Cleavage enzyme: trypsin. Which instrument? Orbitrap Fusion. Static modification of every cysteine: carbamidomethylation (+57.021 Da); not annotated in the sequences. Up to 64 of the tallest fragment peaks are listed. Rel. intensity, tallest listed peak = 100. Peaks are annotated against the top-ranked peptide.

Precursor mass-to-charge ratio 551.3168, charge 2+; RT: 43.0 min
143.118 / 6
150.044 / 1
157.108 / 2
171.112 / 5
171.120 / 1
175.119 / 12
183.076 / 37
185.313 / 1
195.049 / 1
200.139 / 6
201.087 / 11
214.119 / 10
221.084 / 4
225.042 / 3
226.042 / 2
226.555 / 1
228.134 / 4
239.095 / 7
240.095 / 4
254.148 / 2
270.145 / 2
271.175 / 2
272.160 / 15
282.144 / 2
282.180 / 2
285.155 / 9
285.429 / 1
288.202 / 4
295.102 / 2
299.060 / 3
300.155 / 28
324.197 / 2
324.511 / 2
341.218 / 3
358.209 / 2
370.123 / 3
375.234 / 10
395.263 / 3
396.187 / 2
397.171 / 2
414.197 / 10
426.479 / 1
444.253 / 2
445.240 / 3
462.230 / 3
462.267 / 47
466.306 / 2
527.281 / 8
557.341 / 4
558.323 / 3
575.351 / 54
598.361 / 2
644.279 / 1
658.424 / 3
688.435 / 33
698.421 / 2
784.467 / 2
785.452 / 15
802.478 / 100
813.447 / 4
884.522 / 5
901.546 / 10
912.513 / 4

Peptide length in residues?
It has 10 residues.

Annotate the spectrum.
143.118 [internal AV-CO] | 157.108 [y1-H2O] | 171.112 [internal AV] | 175.119 [y1] | 183.076 [b2-H2O] | 200.139 [internal NL-CO] | 201.087 [b2] | 214.119 [internal VN] | 228.134 [internal NL] | 271.175 [y2-NH3] | 272.160 [a3] | 282.144 [b3-H2O] | 285.155 [internal AVN] | 288.202 [y2] | 300.155 [b3] | 341.218 [internal NLL] | 358.209 [y3-NH3] | 375.234 [y3] | 396.187 [b4-H2O] | 397.171 [b4-NH3] | 414.197 [b4] | 444.253 [y4-H2O] | 445.240 [y4-NH3] | 462.267 [y4] | 527.281 [b5] | 557.341 [y5-H2O] | 558.323 [y5-NH3] | 575.351 [y5] | 688.435 [y6] | 784.467 [y7-H2O] | 785.452 [y7-NH3] | 802.478 [y7] | 884.522 [y8-NH3] | 901.546 [y8]

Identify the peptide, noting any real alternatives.
1) (ac)-SAVNLLSSLR [99%]

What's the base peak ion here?
m/z 802.478 is assigned as y7, that is, the last 7 residues (NLLSSLR), charge 1+.

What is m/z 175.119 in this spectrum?
At m/z 175.119 the ion is y1, which denotes the last residue (R), charge 1+.

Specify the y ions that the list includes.
y1, y2, y3, y4, y5, y6, y7 and y8.